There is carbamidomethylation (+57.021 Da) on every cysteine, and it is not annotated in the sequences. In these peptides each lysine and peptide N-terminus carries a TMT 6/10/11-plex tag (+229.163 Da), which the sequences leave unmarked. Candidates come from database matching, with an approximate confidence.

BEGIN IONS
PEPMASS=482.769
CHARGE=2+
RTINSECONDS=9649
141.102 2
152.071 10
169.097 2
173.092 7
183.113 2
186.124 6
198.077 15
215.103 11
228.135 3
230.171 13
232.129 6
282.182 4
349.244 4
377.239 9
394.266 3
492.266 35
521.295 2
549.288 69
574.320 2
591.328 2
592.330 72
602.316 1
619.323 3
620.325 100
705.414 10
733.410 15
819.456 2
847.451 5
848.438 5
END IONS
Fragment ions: y2-NH3+ = 215.103 | internal-LN = 228.135 | whole tag = 230.171 | y2+ = 232.129 | a1+ = 349.244 | b1+ = 377.239 | b2+ = 492.266 | a3+ = 521.295 | b3+ = 549.288 | a4+ = 592.330 | b4-H2O+ = 602.316 | b4+ = 620.325 | a5+ = 705.414 | b5+ = 733.410 | a6+ = 819.456 | b6+ = 847.451
Top candidate: FDGALNV (confidence 99%)
Modifications: only the fixed ones; Molecular formula: C41[13C]4H70N9[15N]O13; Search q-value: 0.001; Termini: one end was not made by the enzyme; Order not shown by the fragments: none

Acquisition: Material from Homo sapiens was analysed. Protease for the digest: trypsin. Mass spectrometer: Q Exactive. Fragmentation method: HCD.